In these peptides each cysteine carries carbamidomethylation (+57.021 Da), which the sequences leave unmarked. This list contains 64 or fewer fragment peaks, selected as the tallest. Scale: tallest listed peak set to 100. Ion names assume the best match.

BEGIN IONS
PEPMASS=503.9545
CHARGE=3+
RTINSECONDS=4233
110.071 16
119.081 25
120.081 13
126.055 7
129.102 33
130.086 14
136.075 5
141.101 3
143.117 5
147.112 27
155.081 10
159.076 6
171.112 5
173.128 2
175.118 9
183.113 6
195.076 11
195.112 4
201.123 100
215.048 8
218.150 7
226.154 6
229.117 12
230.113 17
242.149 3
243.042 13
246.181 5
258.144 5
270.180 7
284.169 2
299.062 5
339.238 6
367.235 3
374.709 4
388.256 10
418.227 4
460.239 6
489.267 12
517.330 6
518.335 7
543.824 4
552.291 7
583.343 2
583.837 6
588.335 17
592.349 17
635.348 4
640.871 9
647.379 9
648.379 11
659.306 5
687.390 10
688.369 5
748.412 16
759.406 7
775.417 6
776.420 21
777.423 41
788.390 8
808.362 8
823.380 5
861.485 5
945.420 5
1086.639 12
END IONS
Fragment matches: [(147.112, "y1 +K"), (284.169, "y2 +H"), (552.291, "y5 +GPN"), (748.412, "y7 +PV"), (374.709, "y7++"), (861.485, "y8 +L"), (1086.639, "y10 +PK"), (543.824, "y10++"), (592.349, "y11++ +P"), (640.871, "y12++ +P"), (230.113, "b2 +TQ"), (129.102, "y1-H2O"), (130.086, "y1-NH3"), (583.837, "y11-NH3++"), (339.238, "PKL internal"), (367.235, "LPVG internal"), (110.071, "Imm-H")]
Likeliest peptide: TQPPPKLPVGPNHK - 0.99
Modified residues: none
Calculated mass: 1508.8463 Da
Intensity explained: 29%
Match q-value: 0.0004
Protein: NADH dehydrogenase [ubiquinone] 1 alpha subcomplex subunit 7 (EGK_10039, A0A8J8XV89)
Protein positions: 35-48
Taxon: Macaca mulatta
Residues whose order the peaks leave open: T1-Q2, P5-K6, P8-V9, G10-N12

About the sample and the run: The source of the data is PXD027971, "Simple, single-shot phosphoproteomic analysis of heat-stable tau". Organisms in this study: Macaca mulatta and Rattus norvegicus. Recorded for this sample: material: dorsolateral prefrontal cortex; time: 19.5 years of age; age group: aged, low tau phosphorylation; extract: heat-stable fraction, total lysate (unenriched). The digest was prepared with trypsin. Mass spectrometer: Q Exactive.